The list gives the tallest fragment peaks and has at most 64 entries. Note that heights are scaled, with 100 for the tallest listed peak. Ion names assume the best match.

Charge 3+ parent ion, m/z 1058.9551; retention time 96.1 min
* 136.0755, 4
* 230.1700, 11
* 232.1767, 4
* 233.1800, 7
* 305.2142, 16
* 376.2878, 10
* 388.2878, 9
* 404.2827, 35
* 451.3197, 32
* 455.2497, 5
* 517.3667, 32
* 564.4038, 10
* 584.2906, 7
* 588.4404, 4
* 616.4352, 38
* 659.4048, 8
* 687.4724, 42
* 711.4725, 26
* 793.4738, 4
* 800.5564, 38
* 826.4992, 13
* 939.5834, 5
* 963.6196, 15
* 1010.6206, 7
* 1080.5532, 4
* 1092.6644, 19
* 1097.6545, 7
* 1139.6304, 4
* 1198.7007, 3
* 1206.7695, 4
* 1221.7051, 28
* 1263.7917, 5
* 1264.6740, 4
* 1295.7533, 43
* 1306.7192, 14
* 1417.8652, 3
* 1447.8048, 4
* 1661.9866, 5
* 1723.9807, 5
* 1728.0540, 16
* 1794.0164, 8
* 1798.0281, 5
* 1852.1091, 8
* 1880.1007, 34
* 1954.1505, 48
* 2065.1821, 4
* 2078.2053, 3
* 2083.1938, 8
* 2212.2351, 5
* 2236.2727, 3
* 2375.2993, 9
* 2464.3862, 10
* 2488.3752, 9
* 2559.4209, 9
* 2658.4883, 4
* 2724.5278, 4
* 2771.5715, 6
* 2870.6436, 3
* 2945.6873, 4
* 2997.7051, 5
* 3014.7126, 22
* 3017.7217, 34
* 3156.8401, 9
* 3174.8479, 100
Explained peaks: imm. Y 136.0755, intact tag 305.2142, a1 376.2878, b1 404.2827, y1 451.3197, b2 517.3667, y2 564.4038, a3 588.4404, b3 616.4352, int(PEK[TMTpro]) 659.4048, b4 687.4724, y3 711.4725, b5 800.5564, y4 826.4992, y5 939.5834, b6 963.6196, y6 1010.6206, b7 1092.6644, y7 1097.6545, y8 1198.7007, b8 1221.7051, y9 1295.7533, b10 1447.8048, y10 1728.0540, a11 1852.1091, b11 1880.1007, y12 1954.1505, y13-18 2065.1821, b13 2078.2053, y13 2083.1938, y14 2212.2351, b15 2236.2727, y15 2375.2993, b17 2464.3862, y16 2488.3752, y17 2559.4209, y18 2658.4883, b19 2724.5278, y19 2771.5715, parent 3174.8479
Proposed peptide: [TMTpro]-VLVALYEEPEK[TMTpro]PTSALDFLK[TMTpro]
Confidence: almost certain, 99%
Chemical formula: C130[13C]21H243N25[15N]6O41
Calculated monoisotopic mass: 3173.8409 Da
Matched intensity: 79%
Bond coverage: 18 of 19
Source protein: RCG31143 (Mycbp, A6IS38)
Position in protein: 30-49
Taxon: Rattus norvegicus
Stretches of unproven order: P9-E10

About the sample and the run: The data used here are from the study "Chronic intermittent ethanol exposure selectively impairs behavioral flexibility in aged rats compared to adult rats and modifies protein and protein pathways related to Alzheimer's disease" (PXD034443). The material is from Rattus norvegicus. Digestion of the proteins employed trypsin. Analysis was carried out on Q Exactive HF.